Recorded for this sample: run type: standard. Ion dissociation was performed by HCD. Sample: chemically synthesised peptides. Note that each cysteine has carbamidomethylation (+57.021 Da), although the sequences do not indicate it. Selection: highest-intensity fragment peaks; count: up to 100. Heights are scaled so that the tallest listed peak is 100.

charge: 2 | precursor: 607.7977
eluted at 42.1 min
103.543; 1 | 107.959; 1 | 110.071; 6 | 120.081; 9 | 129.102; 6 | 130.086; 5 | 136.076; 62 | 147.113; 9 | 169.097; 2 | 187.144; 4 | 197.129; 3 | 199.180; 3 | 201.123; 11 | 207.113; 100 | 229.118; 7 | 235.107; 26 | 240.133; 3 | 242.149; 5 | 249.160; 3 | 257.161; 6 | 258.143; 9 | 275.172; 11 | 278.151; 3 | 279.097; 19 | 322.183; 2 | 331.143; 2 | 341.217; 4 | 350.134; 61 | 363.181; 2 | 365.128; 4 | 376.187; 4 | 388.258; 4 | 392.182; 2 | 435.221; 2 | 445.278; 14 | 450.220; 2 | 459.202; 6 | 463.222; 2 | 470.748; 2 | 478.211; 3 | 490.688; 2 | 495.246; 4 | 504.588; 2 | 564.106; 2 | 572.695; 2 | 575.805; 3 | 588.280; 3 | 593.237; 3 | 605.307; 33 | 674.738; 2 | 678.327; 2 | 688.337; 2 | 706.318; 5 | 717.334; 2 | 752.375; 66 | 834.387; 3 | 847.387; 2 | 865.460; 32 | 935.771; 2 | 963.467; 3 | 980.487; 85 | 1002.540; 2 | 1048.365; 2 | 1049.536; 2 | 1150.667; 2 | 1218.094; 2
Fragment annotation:
120.081	F immonium
129.102	y1-H2O
130.086	y1-NH3
136.076	Y immonium
147.113	y1
201.123	DL-CO internal
207.113	a2
229.118	DL internal
235.107	b2
242.149	LQ internal
257.161	y2-H2O
258.143	y2-NH3
275.172	y2
279.097	YD internal
331.143	CGL internal
350.134	b3
365.128	FCG internal
376.187	DLF internal
388.258	y3
392.182	YDL internal
435.221	a4
445.278	y4
459.202	CGLQ internal
463.222	b4
478.211	LFCG internal
588.280	y5-NH3
605.307	y5
752.375	y6
865.460	y7
963.467	y8-NH3
980.487	y8
Putative peptide: AYDLFCGLQK
Confidence: secure
Other contenders: -
Modified residues: only the fixed ones
Formula: C55H83N13O16S
Precursor mass error: +0.6 ppm
Matched intensity: 87%
Bonds covered: 8 of 9
Precursor neutral mass: 1213.581 Da
Residues the ladder does not order: A1-Y2